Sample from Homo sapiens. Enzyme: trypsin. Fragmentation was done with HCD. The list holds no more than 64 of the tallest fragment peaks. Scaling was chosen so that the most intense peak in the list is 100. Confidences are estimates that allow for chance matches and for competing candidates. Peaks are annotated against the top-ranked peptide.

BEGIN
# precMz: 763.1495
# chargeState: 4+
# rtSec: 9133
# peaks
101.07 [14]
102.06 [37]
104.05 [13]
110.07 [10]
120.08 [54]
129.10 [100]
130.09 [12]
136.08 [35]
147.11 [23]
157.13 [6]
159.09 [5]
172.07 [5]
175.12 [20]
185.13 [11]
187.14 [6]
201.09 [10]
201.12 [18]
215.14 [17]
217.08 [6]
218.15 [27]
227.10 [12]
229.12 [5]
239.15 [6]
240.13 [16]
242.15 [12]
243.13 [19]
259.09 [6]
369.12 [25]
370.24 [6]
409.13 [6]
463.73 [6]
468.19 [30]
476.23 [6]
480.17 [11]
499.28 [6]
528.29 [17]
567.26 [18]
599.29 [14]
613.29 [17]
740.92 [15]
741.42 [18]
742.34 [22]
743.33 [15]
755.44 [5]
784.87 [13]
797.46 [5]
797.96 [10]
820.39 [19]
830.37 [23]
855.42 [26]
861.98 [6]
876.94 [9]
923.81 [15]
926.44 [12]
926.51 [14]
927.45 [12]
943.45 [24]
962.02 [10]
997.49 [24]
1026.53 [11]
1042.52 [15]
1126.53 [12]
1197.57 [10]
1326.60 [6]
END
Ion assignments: 147.11 = y1+, 218.15 = y2+, 476.23 = y4+, 613.29 = y5+, 742.34 = y6+, 855.42 = y7+, 926.44 = y8+, 463.73 = y8++, 997.49 = y9+, 1126.53 = y10+, 1197.57 = y11+, 599.29 = y11++, 1326.60 = y12+, 784.87 = y14++, 820.39 = y15++, 876.94 = y16++, 370.24 = b3+, 499.28 = b4+, 741.42 = b6+, 528.29 = b9++, 740.92 = b13++, 797.46 = b14++, 861.98 = b15++, 926.51 = b16++, 962.02 = b17++, 1026.53 = b18++, 129.10 = y1-H2O+, 130.09 = y1-NH3+, 201.12 = y2-NH3+, 239.15 = b2-H2O+, 240.13 = b2-NH3+, 120.08 = b2-H2O++, 157.13 = int(LA-CO), 185.13 = int(LA), 201.09 = int(EA), 215.14 = int(IE-CO), 229.12 = int(DI), 242.15 = int(QI), 243.13 = int(IE), 259.09 = int(EE), 101.07 = Q immonium, 102.06 = E immonium, 110.07 = H immonium, 797.96 = b14++ 13C, 927.45 = y8+ 13C
Ranked matches:
1) KQIELEKADIQLALEEAEAALEHEEAK at M+1: probable, 90%
Mods: none
Chemical formula: C132H218N34O48
Share of listed intensity explained: 72%
From protein: Myosin-3 (MYH3, P11055)
Precursor neutral mass: 3048.569 Da (M+1 peak)
Order taken from the database: K1-I3, L5-E6, K7-D9, I10-Q11